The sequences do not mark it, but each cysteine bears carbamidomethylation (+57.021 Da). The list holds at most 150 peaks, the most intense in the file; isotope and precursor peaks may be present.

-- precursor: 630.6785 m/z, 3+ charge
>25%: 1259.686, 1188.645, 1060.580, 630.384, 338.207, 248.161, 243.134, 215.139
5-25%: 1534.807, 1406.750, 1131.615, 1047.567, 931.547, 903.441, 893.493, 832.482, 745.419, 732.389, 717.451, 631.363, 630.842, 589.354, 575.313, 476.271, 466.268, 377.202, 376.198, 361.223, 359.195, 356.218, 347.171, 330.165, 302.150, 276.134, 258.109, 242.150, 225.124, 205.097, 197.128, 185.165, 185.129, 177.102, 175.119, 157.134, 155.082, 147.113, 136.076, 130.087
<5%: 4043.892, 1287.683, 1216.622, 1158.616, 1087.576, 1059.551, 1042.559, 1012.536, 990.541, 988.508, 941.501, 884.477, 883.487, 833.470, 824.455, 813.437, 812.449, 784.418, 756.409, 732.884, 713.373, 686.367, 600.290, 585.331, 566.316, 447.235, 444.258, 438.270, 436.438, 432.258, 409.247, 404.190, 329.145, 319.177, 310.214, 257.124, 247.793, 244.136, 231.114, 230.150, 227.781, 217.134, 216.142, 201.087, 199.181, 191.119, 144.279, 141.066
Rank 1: ELLAGFAGAEVDKLVETK
Certainty: 99%
Precursor error: -0.5 ppm
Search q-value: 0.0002
Observed mass: 1889.014 Da
Residues whose order the peaks leave open: E1-L2
Peaks accounted for: 147.113 = y1+, 248.161 = y2+, 377.202 = y3+, 476.271 = y4+, 589.354 = y5+, 717.451 = y6+, 832.482 = y7+, 931.547 = y8+, 1060.580 = y9+, 1131.615 = y10+, 566.316 = y10++, 1188.645 = y11+, 1259.686 = y12+, 1406.750 = y13+, 732.389 = y14++, 1534.807 = y15+, 824.455 = y16++, 243.134 = b2+, 356.218 = b3+, 130.087 = y1-NH3+, 230.150 = y2-H2O+, 359.195 = y3-H2O+, 225.124 = b2-H2O+, 338.207 = b3-H2O+, 409.247 = b4-H2O+, 215.139 = a2+, 157.134 = internal-LA-CO, 177.102 = internal-GF-CO, 185.129 = internal-LA, 201.087 = internal-AE, 205.097 = internal-GF, 242.150 = internal-LAG, 258.109 = internal-GAE, 276.134 = internal-AGF, 329.145 = internal-AGAE, 330.165 = internal-VET, 347.171 = internal-AGFA, 216.142 = a2+ isotope, 244.136 = b2+ isotope

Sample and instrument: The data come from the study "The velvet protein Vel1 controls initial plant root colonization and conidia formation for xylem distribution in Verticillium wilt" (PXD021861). Taxonomy: Verticillium dahliae JR2. Sample details: strain: JR2; material: mycelium; medium: potato dextrose medium; time: 72 h growth; extract: GFP-Trap affinity pull-down. enzyme=trypsin. Acquisition was done on Q Exactive HF. The peak lists were processed by MaxQuant, which moves fragments of known charge to their 1+ m/z.